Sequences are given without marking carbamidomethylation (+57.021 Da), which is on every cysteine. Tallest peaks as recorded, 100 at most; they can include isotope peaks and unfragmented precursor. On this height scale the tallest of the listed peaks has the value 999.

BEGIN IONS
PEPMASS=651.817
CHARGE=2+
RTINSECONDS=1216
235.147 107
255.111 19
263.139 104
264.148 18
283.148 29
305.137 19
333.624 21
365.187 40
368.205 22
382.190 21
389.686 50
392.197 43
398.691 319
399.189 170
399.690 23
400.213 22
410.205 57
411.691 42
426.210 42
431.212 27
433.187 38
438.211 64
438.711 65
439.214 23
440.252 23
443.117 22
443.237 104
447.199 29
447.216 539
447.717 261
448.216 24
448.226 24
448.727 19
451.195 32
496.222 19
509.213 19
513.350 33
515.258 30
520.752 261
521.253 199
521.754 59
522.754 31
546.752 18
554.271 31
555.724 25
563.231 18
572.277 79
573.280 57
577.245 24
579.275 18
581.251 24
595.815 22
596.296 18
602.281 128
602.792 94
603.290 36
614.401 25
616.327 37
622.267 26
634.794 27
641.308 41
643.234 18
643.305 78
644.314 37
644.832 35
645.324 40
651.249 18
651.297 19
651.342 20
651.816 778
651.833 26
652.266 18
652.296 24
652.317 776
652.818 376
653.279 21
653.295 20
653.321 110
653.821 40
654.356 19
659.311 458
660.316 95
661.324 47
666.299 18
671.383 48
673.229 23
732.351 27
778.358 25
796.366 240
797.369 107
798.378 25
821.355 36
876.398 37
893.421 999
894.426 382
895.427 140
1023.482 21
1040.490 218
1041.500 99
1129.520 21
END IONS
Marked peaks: 893.421 = y8+, 651.816 = parent++, 447.216 = y8++, 659.311 = y6+, 894.426 = y8+ 13C, 398.691 = y7++, 447.717 = y8++ 13C, 520.752 = y9++, 796.366 = y7+, 1040.490 = y9+, 521.253 = y9++ 13C, 399.189 = y7++ 13C, 895.427 = y8+ 13C2, 602.281 = y10++, 235.147 = a2+, 797.369 = y7+ 13C, 263.139 = b2+, 443.237 = y4+, 1041.500 = y9+ 13C, 660.316 = y6+ 13C, 572.277 = y5+, 643.305 = parent-NH3++, 438.711 = y8-H2O++ 13C, 438.211 = y8-H2O++, 521.754 = y9++ 13C2, 410.205 = b3+, 573.280 = y5+ 13C, 389.686 = y7-H2O++, 661.324 = y6+ 13C2, 392.197 = b3-H2O+, 426.210 = y4-NH3+, 641.308 = y6-H2O+, 876.398 = y8-NH3+, 451.195 = internal-PHSE, 554.271 = y5-H2O+, 798.378 = y7+ 13C2, 778.358 = y7-H2O+, 448.216 = y8++ 13C2, 399.690 = y7++ 13C2, 439.214 = y8-H2O++ 13C2, 368.205 = y3-H2O+, 382.190 = internal-FPH
Putative IDs:
1) VYFPHSEGPNR - very high
PTMs: none
Chemical formula: C59H83N17O17
Calculated monoisotopic mass: 1301.6153 Da
Backbone bonds with an ion: 7 of 10
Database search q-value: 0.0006
Protein: NADP-dependent oxidoreductase domain-containing protein (OKA104_LOCUS33577, A0A814P1V1)
Protein positions: 106-116
Observed mass: 1301.619 Da
Residues the ladder does not order: G8-R11

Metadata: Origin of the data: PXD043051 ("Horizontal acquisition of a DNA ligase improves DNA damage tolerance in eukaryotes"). Source organism: Adineta vaga. Experimental condition: material: whole animal soluble protein extract. Protease used: trypsin. Instrument | timsTOF Pro.